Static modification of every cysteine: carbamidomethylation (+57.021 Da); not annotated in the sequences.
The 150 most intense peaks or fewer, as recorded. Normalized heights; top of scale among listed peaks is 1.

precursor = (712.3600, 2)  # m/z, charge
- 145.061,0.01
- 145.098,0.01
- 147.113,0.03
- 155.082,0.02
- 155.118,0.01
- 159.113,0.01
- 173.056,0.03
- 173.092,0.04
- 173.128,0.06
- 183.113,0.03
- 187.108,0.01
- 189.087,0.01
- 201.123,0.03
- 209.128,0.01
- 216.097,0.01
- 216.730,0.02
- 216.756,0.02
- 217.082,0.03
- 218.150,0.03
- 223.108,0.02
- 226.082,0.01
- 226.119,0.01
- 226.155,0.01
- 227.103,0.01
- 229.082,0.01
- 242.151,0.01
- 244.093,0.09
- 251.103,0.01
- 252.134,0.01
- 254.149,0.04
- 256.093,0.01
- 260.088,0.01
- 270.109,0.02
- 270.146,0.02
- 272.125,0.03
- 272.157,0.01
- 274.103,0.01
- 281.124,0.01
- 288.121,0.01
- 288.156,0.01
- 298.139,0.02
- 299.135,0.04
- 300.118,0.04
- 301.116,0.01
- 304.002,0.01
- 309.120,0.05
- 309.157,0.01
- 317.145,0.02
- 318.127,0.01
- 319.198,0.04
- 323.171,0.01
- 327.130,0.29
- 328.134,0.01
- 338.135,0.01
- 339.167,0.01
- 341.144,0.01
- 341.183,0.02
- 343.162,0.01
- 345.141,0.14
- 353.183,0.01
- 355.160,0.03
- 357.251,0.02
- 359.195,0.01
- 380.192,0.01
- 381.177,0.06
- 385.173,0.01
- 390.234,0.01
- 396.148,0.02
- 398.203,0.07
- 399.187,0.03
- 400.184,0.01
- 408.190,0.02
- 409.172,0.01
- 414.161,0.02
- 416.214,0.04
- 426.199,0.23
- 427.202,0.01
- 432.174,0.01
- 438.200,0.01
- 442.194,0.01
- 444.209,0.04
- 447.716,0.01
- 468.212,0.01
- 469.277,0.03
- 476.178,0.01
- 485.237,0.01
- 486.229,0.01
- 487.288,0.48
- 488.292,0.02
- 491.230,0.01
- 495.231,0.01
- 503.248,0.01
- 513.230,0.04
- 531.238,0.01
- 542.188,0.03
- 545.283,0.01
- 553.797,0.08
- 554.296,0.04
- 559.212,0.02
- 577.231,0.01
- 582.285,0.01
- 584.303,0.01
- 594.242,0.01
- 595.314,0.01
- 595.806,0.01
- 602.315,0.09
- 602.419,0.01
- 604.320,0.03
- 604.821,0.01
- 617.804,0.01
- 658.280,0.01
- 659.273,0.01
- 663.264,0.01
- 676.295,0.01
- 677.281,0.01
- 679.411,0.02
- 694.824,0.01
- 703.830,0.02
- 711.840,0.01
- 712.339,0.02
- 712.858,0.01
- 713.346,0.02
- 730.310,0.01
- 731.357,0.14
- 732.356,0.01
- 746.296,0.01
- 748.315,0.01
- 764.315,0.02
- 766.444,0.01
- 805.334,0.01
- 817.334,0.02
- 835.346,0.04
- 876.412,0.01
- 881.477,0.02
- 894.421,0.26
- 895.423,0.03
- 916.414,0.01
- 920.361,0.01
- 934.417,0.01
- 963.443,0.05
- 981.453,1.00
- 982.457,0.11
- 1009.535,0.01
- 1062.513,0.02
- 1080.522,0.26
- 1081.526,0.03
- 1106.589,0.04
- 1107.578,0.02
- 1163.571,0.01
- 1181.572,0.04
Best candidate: SETPQDSPGPAPLK (90%)
Modified residues: none
Calculated monoisotopic mass: 1422.6991 Da
Error: +4.5 ppm
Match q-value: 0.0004
Matched peaks:
147.113  y1
189.087  a2
217.082  b2
300.118  b3-H2O
318.127  b3
357.251  y3
545.283  y11-NH3++
553.797  y11++
554.296  y11++ M+1
595.314  y12-H2O++
595.806  y12-NH3++
604.320  y12++
604.821  y12++ M+1
679.411  y7
766.444  y8
881.477  y9
1009.535  y10
1106.589  y11
Apparently also in the isolation window: GDATVSYEDPATAK [z=2] - b2 173.056, y2 218.150, b3 244.093, y3 319.198, b4 345.141, y4 390.234, b5 444.209, y5 487.288, b6 531.238, y6 602.315, y7 731.357, y8 894.421, y9 981.453, y10 1080.522, y11 1181.572

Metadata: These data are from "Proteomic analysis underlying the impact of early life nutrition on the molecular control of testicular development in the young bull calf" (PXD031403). The sample analysed here came from Bos taurus. The sample: material: testes parenchyma. The proteins were cleaved with trypsin. Note that the data were acquired on Q Exactive with HCD fragmentation.